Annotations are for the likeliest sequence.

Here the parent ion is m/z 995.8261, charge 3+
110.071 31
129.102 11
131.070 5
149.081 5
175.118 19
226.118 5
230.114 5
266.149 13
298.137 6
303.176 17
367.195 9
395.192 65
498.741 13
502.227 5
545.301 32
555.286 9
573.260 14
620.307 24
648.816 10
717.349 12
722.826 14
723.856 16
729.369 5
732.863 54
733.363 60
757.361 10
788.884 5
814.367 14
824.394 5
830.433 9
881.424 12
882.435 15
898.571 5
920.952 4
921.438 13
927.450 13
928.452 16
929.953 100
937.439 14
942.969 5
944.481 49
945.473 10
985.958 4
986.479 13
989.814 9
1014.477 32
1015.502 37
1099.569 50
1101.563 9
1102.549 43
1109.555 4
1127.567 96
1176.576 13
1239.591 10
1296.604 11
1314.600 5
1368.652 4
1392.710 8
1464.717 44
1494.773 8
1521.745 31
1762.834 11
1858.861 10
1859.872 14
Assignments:
110.071	imm(H)
175.118	y1
226.118	int PAG
266.149	int PPA
298.137	int EAP
303.176	y3
395.192	int PPAE
498.741	b10-18(2+)
502.227	b4
545.301	y5
555.286	b11-18(2+)
573.260	b5
620.307	y12(2+)
648.816	y13(2+)
717.349	y7
723.856	y15-18(2+)
732.863	y15(2+)
733.363	y15(2+) isotope
814.367	b8
824.394	y17-17(2+)
830.433	y8
881.424	y18(2+)
920.952	y19-18(2+)
921.438	y19-17(2+)
927.450	b9
929.953	y19(2+)
986.479	y20(2+)
989.814	p-18(3+)
1014.477	b10
1015.502	y10
1099.569	a11
1102.549	y11
1109.555	b11-18
1127.567	b11
1239.591	y12
1296.604	y13
1392.710	b14
1464.717	y15
1521.745	b15
Ranked matches:
1) TRDEAPSGLSLPPAEPAGHSGQLGDLEGAR [secure]
Elemental formula: C125H201N39O46
Calculated monoisotopic mass: 2984.4588 Da
Error: -0.8 ppm
Explained intensity: 79%
From protein: EH domain-binding protein 1-like protein 1 (EHBP1L1, Q8N3D4)
Protein positions: 470-499
Protein's organism: Homo sapiens
Order not fixed by the main ion series: T1-E4, P6-G8, P13-A14, P16-A17, G21-Q22, G24-D25, L26-E27, G28-A29

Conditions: Organism of origin: Homo sapiens. Sample conditions: run type: fraction series; strain: HCCLM3; material: cells; health: hepatocellular carcinoma; method: Q Exactive, data-dependent LC-MS/MS. Acquired with HCD fragmentation.